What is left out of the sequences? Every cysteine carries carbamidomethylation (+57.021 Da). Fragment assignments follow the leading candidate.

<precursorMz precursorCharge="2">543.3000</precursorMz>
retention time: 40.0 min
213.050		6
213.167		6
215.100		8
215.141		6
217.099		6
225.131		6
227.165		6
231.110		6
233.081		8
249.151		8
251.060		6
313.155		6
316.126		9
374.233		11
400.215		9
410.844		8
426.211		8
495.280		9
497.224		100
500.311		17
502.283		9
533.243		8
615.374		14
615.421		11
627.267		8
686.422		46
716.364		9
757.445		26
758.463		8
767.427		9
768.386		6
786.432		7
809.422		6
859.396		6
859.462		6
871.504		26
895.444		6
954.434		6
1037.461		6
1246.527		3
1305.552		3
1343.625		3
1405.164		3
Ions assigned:
- y3 +NIK, 374.233
- y5 +IQ, 615.374
- y7 +AA, 757.445
- b2 +DV, 215.100
Sequences that fit:
  DVNAAIQNIK, probability 99%
Modified residues: none
Elemental formula: C46H80N14O16
Theoretical neutral mass: 1084.5877 Da
Mass error: -2.0 ppm
Backbone bonds with an ion: 4 of 9

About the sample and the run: Taxon: Oncorhynchus mykiss. Recorded for this sample: material: posterior intestinal mucosa; treatment: Yersinia ruckeri biotype 1 (CSF007-82) bath exposure; time: 3 days post exposure; extract: FASP tryptic digest. Proteolysis: trypsin. Acquisition instrument: TripleTOF 5600.